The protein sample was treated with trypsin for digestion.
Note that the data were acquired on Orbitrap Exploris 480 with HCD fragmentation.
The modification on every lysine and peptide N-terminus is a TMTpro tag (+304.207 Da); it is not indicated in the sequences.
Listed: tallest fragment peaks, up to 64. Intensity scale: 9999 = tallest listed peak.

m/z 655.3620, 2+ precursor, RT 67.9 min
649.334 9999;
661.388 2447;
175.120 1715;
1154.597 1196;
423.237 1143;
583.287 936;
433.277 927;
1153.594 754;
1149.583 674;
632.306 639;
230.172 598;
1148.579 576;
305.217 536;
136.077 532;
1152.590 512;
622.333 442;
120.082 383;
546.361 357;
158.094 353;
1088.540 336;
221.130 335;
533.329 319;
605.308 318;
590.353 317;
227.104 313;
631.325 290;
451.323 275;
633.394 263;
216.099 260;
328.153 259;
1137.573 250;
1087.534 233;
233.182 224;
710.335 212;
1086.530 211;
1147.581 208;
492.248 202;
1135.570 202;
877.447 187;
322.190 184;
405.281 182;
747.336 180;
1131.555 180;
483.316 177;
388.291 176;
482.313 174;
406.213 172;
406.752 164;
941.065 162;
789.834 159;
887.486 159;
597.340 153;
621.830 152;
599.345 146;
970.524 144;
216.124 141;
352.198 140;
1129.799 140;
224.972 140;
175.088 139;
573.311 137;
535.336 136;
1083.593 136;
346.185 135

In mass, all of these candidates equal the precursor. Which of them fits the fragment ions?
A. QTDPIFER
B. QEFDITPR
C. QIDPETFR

C, QIDPETFR.

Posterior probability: 99%
Labelled peaks:
120.082 → imm F
158.094 → y1-NH3
175.120 → y1
227.104 → int PE
305.217 → tag ion
322.190 → y2
328.153 → int PET
405.281 → a1
406.213 → y3-NH3
423.237 → y3
433.277 → b1
546.361 → b2
631.325 → y5-H2O
632.306 → y5-NH3
633.394 → a3
649.334 → y5
661.388 → b3
747.336 → y6-NH3
877.447 → y7
887.486 → b5
970.524 → b6-H2O